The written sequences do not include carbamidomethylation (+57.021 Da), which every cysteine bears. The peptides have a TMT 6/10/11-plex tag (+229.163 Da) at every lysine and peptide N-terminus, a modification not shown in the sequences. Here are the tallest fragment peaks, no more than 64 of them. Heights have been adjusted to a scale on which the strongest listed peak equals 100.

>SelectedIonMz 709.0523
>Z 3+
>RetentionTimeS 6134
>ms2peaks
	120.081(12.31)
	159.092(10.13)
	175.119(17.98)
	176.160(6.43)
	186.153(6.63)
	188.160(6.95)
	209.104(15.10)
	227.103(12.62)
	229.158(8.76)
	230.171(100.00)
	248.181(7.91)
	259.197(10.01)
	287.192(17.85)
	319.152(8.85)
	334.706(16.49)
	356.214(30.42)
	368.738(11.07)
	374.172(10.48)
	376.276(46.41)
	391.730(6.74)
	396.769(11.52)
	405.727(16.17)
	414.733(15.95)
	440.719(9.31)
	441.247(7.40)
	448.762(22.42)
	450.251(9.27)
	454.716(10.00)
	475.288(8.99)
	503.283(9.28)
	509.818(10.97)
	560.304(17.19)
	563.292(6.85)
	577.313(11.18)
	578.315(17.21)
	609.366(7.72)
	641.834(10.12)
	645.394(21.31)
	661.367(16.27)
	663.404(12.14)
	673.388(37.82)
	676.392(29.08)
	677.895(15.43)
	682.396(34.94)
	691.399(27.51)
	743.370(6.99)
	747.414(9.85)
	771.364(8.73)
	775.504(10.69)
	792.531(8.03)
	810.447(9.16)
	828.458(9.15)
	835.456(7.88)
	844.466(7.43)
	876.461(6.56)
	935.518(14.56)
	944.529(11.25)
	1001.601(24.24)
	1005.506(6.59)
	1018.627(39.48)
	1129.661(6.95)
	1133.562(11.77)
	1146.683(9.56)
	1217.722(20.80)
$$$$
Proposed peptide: GS[+79.9663]FGLHAQPEFLRK
ID confidence: confident
Other possibilities: -
Elemental formula: C89[13C]8H152N23[15N]2O26P
Explained intensity: 58%
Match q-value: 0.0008
Taxon: Mus musculus
Measured neutral mass: 2124.135 Da
Order taken from the database: S2-L5, P9-E10, F11-R13
What each peak is:
120.081,F immonium
209.104,HA internal
227.103,PE internal
230.171,intact tag
259.197,a1
287.192,b1
356.214,b2-H3PO4
374.172,PEF internal
376.276,y1
396.769,y4++
405.727,b6-H3PO4++
441.247,b7-H3PO4++
454.716,b6++
503.283,b3-H3PO4
509.818,y6++
560.304,b4-H3PO4
609.366,y8++
673.388,b5-H3PO4
676.392,prec-H3PO4+++
677.895,y9++
743.370,a5
771.364,b5
775.504,y4-NH3
792.531,y4
810.447,b6-H3PO4
1001.601,y6-NH3
1018.627,y6
1129.661,y7-NH3
1146.683,y7
1217.722,y8

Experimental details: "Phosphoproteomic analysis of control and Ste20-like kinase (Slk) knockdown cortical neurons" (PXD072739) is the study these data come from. Material from Mus musculus was analysed. Experimental condition: material: cultured cortical neurons; time: 14-15 days in vitro; medium: Basal Medium Eagle with B-27, FBS, glucose, L-glutamine; extract: phosphopeptide enrichment; mixed conditions: control vector (channels 126-128C) and Slk knockdown shRNA (channels 129N-131). The proteins were cleaved with trypsin. The instrument was Q Exactive, and the fragmentation method was HCD.